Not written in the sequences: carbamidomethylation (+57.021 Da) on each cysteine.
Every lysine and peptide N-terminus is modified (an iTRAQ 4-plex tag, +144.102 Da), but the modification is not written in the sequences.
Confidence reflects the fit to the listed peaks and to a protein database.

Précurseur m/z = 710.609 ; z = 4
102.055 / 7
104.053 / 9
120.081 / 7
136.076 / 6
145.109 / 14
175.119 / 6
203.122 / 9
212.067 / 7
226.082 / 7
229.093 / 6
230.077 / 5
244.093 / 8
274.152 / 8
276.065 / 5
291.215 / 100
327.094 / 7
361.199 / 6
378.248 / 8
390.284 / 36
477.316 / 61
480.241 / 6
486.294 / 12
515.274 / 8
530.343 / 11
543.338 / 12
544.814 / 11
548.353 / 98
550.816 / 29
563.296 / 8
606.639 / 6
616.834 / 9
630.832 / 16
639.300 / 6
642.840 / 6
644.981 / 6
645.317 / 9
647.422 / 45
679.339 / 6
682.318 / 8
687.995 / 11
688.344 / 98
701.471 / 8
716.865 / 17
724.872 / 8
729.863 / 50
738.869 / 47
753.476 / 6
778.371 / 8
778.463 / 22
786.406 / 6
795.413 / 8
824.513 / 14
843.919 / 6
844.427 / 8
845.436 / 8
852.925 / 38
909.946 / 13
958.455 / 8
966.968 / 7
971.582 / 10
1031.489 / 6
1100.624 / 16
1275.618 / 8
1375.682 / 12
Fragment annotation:
| m/z | ion |
|---|---|
| 102.055 | imm. E |
| 104.053 | imm. M |
| 120.081 | imm. F |
| 145.109 | whole tag |
| 226.082 | internal-NE-H2O |
| 229.093 | internal-NN |
| 230.077 | internal-DN |
| 244.093 | internal-NE |
| 274.152 | b1 |
| 276.065 | internal-CD |
| 291.215 | y1 |
| 390.284 | y2 |
| 477.316 | y3 |
| 486.294 | b7 2+ |
| 530.343 | y4-H2O |
| 543.338 | b3 |
| 548.353 | y4 |
| 550.816 | b8 2+ |
| 630.832 | b9 2+ |
| 647.422 | y5 |
| 679.339 | b10-H2O 2+ |
| 688.344 | b10 2+ |
| 729.863 | b11-H2O 2+ |
| 738.869 | b11 2+ |
| 753.476 | b5 |
| 778.463 | y6 |
| 786.406 | b12-H2O 2+ |
| 795.413 | b12 2+ |
| 824.513 | b6 |
| 843.919 | b13-H2O 2+ |
| 844.427 | b13-H2O 2+ isotope |
| 852.925 | b13 2+ |
| 909.946 | b14 2+ |
| 958.455 | b15-NH3 2+ |
| 966.968 | b15 2+ |
| 971.582 | b7 |
| 1031.489 | b16 2+ |
| 1100.624 | b8 |
| 1375.682 | b10 |
Sequence: EIRPLAFECDTLDNNEMVASVK, probability 99%
Modifications: only the fixed ones | Molecular formula: C116[13C]6H199N31[15N]2O40S2 | Calculated mass: 2838.4136 Da | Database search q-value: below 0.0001 | Organism: Mus musculus | Precursor neutral mass: 2838.407 Da | Order not shown by the fragments: I2-R3, P4-L5

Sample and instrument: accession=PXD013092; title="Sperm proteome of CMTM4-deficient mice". The material is from Mus musculus. Sample conditions: material: sperm; itraq mix: Cmtm4 knockout and wild type. Digestion protease: trypsin. For these measurements the instrument was Q Exactive.